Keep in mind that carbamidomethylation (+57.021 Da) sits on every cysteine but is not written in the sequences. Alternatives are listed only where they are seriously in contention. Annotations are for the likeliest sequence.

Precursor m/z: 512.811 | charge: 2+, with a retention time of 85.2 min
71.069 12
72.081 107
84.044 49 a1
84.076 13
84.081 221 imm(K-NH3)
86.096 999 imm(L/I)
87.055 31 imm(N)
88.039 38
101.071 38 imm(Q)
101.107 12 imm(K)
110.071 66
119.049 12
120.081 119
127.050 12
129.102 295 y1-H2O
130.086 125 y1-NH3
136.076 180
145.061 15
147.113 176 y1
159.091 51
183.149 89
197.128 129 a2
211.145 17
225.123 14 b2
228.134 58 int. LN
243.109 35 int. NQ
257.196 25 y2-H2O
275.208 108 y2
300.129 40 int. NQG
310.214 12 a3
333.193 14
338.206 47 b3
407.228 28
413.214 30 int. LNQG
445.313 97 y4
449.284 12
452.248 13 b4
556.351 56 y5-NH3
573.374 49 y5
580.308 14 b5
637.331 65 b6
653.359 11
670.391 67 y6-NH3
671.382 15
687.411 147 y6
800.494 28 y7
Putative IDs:
- [Gln->pyro-Glu]-QLLNQGIKK - 99%
PTMs: cyclisation to pyroglutamate on the N-terminus
Theoretical neutral mass: 1023.6077 Da
Explained intensity: 79%
Backbone bonds with an ion: 7 of 8
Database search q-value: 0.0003

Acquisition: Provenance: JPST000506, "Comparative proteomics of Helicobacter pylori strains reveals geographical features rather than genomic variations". Experimental condition: organism: Helicobacter pylori. Digestion of the proteins employed trypsin.